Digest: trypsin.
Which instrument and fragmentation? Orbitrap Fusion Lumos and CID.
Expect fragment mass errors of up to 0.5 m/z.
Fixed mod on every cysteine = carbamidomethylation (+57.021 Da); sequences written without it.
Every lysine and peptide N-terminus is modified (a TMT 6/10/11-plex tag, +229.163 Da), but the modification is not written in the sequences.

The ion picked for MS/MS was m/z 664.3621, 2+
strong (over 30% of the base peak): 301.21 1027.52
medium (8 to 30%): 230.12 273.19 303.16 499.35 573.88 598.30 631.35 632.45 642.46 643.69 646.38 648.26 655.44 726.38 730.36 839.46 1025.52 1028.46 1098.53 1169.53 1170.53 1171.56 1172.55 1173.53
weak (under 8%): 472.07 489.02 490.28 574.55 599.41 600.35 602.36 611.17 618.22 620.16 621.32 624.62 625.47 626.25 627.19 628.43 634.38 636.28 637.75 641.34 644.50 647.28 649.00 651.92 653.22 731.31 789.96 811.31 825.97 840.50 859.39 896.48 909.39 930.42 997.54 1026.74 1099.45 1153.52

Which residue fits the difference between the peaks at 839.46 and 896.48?
Delta = 57.02; match: glycine (G) (residue mass 57.02).

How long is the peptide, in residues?
Length: 12 residues.

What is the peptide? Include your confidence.
#1 APAEAGIGEGAR | 0.99

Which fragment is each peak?
mz,ion
1027.52,y11
301.21,b1
1028.46,y11 M+1
730.36,y8
655.44,p-H2O^2
1025.52,b9
598.30,b4
273.19,a1
303.16,y3
839.46,b7
726.38,b6
1153.52,b11
997.54,a9
599.41,b4 M+1
859.39,y9
731.31,y8 M+1
840.50,b7 M+1
930.42,y10
896.48,b8
602.36,y6

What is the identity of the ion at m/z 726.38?
The peak at m/z 726.38 is assigned to b6, which represents the first 6 residues (APAEAG), charge 1+.

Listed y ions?
y3, y6, y8, y9, y10 and y11.

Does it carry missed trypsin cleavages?
None were missed.

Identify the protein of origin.
Retinitis pigmentosa 1-like 1 protein (Rp1l1, Q8CGM2), residues 1022 to 1033.